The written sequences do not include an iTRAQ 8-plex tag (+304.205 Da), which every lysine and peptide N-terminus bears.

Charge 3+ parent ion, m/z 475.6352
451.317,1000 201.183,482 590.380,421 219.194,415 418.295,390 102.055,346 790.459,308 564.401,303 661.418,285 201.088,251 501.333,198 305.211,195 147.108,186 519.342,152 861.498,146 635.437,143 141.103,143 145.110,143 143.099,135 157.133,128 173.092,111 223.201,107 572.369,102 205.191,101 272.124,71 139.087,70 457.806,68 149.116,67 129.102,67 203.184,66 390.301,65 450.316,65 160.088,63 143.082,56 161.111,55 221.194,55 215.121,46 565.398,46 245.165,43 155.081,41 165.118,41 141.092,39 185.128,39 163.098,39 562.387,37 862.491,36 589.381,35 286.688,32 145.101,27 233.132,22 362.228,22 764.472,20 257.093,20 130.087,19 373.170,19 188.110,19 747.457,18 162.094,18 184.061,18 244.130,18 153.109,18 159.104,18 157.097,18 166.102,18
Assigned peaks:
451.32,y1
564.40,y2
635.44,y3
764.47,y4
418.30,b1
519.34,b2
590.38,b3
661.42,b4
790.46,b5
861.50,b6
747.46,y4-NH3
501.33,b2-H2O
572.37,b3-H2O
390.30,a1
562.39,a3
143.08,int. AA
155.08,int. TA-H2O
157.13,int. AL-CO
173.09,int. TA
185.13,int. AL
201.09,int. AE
244.13,int. TAA
272.12,int. AAE
373.17,int. TAAE
102.06,imm E
305.21,tag ion
ID: ITAAEALK
Certainty: 0.99
Chemical formula: C50[13C]14H113N15[15N]2O18
Monoisotopic mass: 1423.8860 Da
Mass error: -1.6 ppm
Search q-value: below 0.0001
Neutral mass: 1423.884 Da
Residues whose order the peaks leave open: none

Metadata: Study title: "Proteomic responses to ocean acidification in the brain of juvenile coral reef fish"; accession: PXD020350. The biological source of the sample is Acanthochromis polyacanthus. The study examines how elevated CO2 (short-term, long-term developmental and inter-generational exposure) affects the brain proteome of 5-week-old juvenile spiny damselfish whose parents were either behaviourally sensitive or tolerant to elevated CO2. Pools of three brains per treatment and parental phenotype were labelled with iTRAQ 8-plex, giving two experiments (two family lines) each mixing four CO2 treatments for two parental phenotypes. Sample details: material: whole brain; time: juvenile, 5 weeks old; extract: protein, tryptic peptides, SCX fractionated; mixed channels: control and elevated CO2 (short-term, long-term, inter-generational) for sensitive and tolerant parental phenotypes. Peptides were produced with trypsin as the protease. Spectra from Q Exactive HF.